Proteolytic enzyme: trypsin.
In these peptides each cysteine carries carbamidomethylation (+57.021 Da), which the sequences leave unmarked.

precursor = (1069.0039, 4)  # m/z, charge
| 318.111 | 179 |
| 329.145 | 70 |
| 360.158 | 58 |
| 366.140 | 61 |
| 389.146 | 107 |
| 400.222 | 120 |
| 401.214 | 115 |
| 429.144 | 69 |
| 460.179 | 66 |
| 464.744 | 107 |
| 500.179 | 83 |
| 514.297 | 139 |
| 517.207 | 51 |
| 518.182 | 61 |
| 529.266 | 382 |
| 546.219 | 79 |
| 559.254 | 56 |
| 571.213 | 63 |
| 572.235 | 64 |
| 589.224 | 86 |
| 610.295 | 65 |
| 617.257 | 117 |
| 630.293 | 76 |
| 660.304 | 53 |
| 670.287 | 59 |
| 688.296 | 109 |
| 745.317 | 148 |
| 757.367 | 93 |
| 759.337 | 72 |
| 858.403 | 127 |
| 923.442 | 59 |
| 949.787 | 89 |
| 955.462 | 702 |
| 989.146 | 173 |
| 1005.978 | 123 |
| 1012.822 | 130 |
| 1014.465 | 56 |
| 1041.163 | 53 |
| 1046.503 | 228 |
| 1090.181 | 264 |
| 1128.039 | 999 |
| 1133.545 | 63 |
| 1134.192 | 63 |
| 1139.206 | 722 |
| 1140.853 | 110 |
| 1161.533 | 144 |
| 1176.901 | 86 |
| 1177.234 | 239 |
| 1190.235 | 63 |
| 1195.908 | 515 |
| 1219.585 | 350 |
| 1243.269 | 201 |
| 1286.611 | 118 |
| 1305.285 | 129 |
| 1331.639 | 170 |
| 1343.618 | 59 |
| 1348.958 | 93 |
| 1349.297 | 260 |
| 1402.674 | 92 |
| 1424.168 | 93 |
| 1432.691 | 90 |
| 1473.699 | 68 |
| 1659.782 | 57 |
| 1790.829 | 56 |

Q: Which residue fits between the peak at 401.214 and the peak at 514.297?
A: Subtraction gives 113.083, which matches the residue mass of leucine or isoleucine (L/I) (113.084).

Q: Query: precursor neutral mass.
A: 4271.986 Da, where the mass equals 4 times (m/z − 1.00728).

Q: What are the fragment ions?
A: 401.21 -> y3, 514.30 -> y4, 400.22 -> y6^2, 464.74 -> y7^2, 529.27 -> y8^2, 757.37 -> y12^2, 1005.98 -> y17^2, 1128.04 -> y19^2, 1432.69 -> y25^2, 955.46 -> y25^3, 989.15 -> y26^3, 1012.82 -> y27^3, 1046.50 -> y28^3, 1090.18 -> y29^3, 1139.21 -> y30^3, 1176.90 -> y31^3, 1195.91 -> y32^3, 1219.59 -> y33^3, 1243.27 -> y34^3, 1305.29 -> y36^3, 1348.96 -> y37^3, 360.16 -> b3, 546.22 -> b5, 617.26 -> b6, 688.30 -> b7, 745.32 -> b8, 858.40 -> b9, 1424.17 -> y25-NH3^2, 670.29 -> b7-H2O, 660.30 -> a7, 318.11 -> int(EMG), 329.15 -> int(GEAA), 389.15 -> int(MGEA), 610.30 -> int(PPGSRD), 1177.23 -> y31^3 isotope, 1349.30 -> y37^3 isotope

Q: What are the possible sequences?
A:
* VEMGEAAGIFMTATPPGSRDPFPQSNAPIMDEEREIPER	99%

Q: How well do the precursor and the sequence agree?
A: Using the theoretical m/z of 1069.0054, one obtains an error of -1.4 ppm.

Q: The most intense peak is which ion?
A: m/z 1128.039 is labelled y19^2, which refers to the last 19 residues (PFPQSNAPIMDEEREIPER), charge 2+.

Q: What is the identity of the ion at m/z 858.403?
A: m/z 858.403 represents b9, namely the first 9 residues (VEMGEAAGI), charge 1+.

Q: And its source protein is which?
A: Genome polyprotein (A0A3G1T119, Dengue virus), residues 1779 to 1817 (other genes whose proteins hold it: 37).